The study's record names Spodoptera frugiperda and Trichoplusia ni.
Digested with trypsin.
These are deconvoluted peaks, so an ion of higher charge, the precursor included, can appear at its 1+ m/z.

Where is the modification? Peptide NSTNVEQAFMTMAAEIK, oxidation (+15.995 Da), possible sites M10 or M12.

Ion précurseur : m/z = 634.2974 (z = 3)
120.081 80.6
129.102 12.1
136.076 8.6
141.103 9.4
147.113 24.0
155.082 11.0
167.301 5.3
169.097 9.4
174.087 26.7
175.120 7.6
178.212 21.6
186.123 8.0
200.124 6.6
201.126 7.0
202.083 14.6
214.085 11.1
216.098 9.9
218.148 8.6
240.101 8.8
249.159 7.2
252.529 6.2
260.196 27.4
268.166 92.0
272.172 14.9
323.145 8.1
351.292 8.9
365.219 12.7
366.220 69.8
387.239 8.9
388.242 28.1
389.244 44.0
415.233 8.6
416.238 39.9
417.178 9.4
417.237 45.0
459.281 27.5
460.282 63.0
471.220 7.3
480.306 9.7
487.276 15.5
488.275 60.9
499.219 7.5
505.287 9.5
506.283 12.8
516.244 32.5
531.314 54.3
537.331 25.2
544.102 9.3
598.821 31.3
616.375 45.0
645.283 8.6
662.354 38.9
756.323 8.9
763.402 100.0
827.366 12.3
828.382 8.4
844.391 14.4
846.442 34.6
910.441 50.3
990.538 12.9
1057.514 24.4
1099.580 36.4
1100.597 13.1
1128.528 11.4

The position is M10, as in NSTNVEQAFM(ox)TMAAEIK. Evidence: y(6) at 662.354 and y(7) at 763.402. Fits M10. Does not fit M12.

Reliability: high, 99%
Interpreted peaks: y(1) +K 147.113, y(2) +I 260.196, y(3) +E 389.244, y(4) +A 460.282, y(5) +A 531.314, y(6) +M 662.354, y(7) +T 763.402, y(8) +M(ox) 910.441, y(9) +F 1057.514, y(10) +A 1128.528, b(2) +NS 202.083, b(4) +TN 417.178, b(5) +V 516.244, b(6) +E 645.283, b(8) +QA 844.391, y(1)-H2O 129.102, y(8)-CH4SO 846.442, b(5)-NH3 499.219, b(7)-NH3 756.323, b(8)-NH3 827.366, a(2) 174.087, int(TN) 216.098, int(NVEQ) 471.220, immonium F 120.081